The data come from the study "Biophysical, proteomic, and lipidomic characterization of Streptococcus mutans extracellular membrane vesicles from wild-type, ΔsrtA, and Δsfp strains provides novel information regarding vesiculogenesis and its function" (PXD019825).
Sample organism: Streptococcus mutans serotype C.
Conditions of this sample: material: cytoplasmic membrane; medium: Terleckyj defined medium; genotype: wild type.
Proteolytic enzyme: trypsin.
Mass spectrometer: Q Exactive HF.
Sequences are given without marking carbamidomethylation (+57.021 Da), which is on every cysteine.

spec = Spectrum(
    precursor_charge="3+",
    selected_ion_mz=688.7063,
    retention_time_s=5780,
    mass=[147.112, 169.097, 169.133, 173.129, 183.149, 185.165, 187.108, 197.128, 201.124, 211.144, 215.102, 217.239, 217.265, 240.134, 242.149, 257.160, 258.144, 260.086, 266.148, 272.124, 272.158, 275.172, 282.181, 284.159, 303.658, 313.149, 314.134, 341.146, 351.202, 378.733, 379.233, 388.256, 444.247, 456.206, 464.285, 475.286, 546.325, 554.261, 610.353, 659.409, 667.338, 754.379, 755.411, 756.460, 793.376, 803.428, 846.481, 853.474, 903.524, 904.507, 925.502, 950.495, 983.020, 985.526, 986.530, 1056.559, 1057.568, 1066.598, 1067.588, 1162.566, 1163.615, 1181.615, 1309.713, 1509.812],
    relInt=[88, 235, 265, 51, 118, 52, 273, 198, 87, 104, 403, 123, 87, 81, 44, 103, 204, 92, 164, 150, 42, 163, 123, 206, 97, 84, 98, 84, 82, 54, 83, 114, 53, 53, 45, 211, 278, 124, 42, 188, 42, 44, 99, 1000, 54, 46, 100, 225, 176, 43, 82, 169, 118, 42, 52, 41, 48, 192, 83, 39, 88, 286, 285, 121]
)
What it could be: {"VDGSPVSIKDYFPLASLQK": "secure"}
Precursor error: +1.5 ppm
Bonds covered: 17 of 18
Protein: Serine hydrolase (IGS65_003695, A0AAX1K4A0)
Protein's organism: Streptococcus mutans
Identified fragments: 147.112 -> y1, 169.133 -> int(PV-CO), 173.129 -> int(SI-CO), 183.149 -> int(PL-CO), 187.108 -> a2, 197.128 -> int(PV), 201.124 -> int(SI), 211.144 -> int(PL), 215.102 -> b2, 242.149 -> int(LQ), 257.160 -> y2-H2O, 258.144 -> y2-NH3, 260.086 -> int(DGS), 266.148 -> int(SPV-H2O), 272.124 -> b3, 272.158 -> int(LAS), 275.172 -> y2, 282.181 -> int(PLA), 284.159 -> int(SPV), 341.146 -> b4-H2O, 378.733 -> y7++, 388.256 -> y3, 444.247 -> int(SIKD), 456.206 -> b5, 475.286 -> y4, 546.325 -> y5, 554.261 -> int(KDYF), 610.353 -> int(PLASLQ), 659.409 -> y6, 755.411 -> y13++, 756.460 -> y7, 853.474 -> y15++, 903.524 -> y8, 925.502 -> y17++, 950.495 -> b18-H2O++, 983.020 -> y18++, 1066.598 -> y9, 1163.615 -> y10-H2O, 1181.615 -> y10, 1309.713 -> y11, 1509.812 -> y13